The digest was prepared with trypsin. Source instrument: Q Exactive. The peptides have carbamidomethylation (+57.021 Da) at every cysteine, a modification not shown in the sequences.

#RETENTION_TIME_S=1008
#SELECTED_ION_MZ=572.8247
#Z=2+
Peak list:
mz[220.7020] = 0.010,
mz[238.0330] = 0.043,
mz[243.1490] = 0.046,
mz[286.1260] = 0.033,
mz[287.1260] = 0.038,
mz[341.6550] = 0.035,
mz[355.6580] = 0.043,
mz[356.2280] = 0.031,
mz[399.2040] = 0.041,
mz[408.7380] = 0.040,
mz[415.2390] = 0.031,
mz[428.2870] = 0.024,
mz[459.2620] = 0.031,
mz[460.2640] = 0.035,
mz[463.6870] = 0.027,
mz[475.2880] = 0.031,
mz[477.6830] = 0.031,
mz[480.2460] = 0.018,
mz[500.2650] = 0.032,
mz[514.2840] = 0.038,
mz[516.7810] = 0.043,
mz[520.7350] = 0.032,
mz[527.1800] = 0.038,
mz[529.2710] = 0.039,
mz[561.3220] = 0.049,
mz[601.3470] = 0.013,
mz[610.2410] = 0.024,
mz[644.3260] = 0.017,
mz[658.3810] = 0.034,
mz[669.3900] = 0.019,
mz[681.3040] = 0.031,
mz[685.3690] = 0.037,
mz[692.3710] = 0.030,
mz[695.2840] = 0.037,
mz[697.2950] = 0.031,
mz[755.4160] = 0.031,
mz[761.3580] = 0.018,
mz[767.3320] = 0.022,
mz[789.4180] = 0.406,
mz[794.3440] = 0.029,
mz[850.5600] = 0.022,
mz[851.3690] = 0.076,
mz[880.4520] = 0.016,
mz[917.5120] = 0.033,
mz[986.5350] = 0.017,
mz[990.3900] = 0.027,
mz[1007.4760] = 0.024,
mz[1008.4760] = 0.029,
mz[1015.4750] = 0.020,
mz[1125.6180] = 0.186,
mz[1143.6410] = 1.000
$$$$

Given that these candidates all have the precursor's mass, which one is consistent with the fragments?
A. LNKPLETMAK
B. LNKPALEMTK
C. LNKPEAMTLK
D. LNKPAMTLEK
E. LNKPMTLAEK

Chosen: E (LNKPMTLAEK).

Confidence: secure, 99%
Marked peaks:
561.3220 y5
692.3710 y6
789.4180 y7
917.5120 y8
459.2620 y8 2+
356.2280 b3
685.3690 b6